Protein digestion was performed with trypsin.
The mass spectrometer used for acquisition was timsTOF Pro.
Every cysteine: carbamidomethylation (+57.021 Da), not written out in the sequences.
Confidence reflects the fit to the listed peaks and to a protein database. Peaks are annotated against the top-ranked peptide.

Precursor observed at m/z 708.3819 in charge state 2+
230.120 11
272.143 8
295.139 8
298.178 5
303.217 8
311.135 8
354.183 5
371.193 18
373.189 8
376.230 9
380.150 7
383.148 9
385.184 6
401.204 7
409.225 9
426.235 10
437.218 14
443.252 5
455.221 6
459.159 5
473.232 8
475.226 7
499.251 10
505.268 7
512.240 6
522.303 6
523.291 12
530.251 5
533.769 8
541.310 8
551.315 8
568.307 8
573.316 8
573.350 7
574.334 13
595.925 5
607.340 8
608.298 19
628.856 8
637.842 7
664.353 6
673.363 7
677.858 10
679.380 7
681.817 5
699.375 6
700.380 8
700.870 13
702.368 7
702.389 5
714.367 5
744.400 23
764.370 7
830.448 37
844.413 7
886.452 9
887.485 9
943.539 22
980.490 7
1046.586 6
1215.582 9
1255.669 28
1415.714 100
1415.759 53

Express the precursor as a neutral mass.
1414.749 Da, calculated as (m/z − 1.00728) × 2.

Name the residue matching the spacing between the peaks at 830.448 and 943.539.
The residue mass of leucine or isoleucine (L/I) is 113.084, which matches the gap of 113.091.

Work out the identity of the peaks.
303.217 y2
354.183 b4-H2O
371.193 internal LQE
455.221 b5-H2O
473.232 b5
568.307 b6-H2O
573.316 y10 2+
573.350 y5
664.353 y12-NH3 2+
699.375 precursor-H2O 2+
702.389 y6
714.367 b7
830.448 y7
943.539 y8
1255.669 y11-H2O
1415.759 precursor

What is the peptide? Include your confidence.
AAQTTLQEAQAKR
P(correct): 99%